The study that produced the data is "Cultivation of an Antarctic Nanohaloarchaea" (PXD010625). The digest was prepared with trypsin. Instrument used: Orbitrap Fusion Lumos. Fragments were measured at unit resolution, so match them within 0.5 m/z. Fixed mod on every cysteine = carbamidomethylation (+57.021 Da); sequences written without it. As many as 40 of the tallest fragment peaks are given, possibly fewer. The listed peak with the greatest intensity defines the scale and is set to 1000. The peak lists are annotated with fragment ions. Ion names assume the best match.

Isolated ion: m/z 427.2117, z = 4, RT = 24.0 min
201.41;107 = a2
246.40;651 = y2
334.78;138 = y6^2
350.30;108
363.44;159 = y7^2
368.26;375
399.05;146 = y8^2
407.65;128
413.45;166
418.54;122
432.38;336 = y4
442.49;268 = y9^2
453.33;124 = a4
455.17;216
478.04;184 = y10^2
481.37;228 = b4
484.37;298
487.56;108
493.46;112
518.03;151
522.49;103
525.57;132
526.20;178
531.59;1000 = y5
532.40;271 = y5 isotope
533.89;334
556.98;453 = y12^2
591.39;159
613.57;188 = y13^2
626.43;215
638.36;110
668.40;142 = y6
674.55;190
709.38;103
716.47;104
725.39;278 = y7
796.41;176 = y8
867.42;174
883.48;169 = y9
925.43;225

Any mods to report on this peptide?
No modification to report.

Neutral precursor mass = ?
It comes to 1704.818 Da, via (m/z − 1.00728) × 4.

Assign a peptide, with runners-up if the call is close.
LDDHLGTASAGHVADAR
Estimated probability: 99%

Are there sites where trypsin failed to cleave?
Missed sites: 0.

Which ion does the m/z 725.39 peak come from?
The peak at m/z 725.39 is y7: the last 7 residues (GHVADAR), charge 1+.

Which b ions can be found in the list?
b4.